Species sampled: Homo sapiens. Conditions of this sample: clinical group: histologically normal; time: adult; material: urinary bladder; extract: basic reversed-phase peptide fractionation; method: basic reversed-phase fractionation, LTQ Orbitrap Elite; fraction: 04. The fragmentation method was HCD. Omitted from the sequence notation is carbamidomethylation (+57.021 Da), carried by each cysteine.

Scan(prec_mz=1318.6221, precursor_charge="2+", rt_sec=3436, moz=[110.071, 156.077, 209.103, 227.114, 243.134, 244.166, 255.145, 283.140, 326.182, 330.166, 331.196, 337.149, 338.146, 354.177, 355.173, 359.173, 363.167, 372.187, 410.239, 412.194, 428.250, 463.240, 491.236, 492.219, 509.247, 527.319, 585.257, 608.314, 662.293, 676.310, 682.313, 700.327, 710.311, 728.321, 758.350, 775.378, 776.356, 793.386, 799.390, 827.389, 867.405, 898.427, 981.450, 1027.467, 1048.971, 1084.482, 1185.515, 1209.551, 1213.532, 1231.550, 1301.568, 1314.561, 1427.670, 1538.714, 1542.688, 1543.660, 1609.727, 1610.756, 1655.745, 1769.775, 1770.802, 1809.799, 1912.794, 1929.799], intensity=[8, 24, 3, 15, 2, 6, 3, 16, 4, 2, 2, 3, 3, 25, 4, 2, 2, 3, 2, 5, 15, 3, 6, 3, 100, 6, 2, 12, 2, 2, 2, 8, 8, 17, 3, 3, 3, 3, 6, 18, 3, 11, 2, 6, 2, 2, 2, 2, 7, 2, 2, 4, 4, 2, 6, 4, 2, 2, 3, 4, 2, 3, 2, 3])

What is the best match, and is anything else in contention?
  IESSSSHVAEGETLDLNCVVPGQAH: 99%

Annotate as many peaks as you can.
509.247 y5, 354.177 internal PGQA, 156.077 y1, 827.389 b8, 728.321 b7, 283.140 internal PGQ, 227.114 y2, 608.314 y6, 898.427 b9, 700.327 a7, 110.071 immonium H, 710.311 b7-H2O, 1213.532 b12, 1027.467 b10, 1542.688 b15, 799.390 a8, 412.194 y4, 1427.670 b14, 355.173 y3, 209.103 y2-H2O, 867.405 y8, 492.219 y5-NH3, 338.146 y3-NH3, 1084.482 b11, 981.450 y9, 243.134 b2, 359.173 internal CVV, 330.166 b3

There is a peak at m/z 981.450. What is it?
The peak at m/z 981.450 is the ion y9, which here means the last 9 residues (NCVVPGQAH), charge 1+.

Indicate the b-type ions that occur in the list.
b2, b3, b7, b8, b9, b10, b11, b12, b14 and b15.

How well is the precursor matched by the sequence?
We calculate m/z 1318.6165, so the error is +4.3 ppm.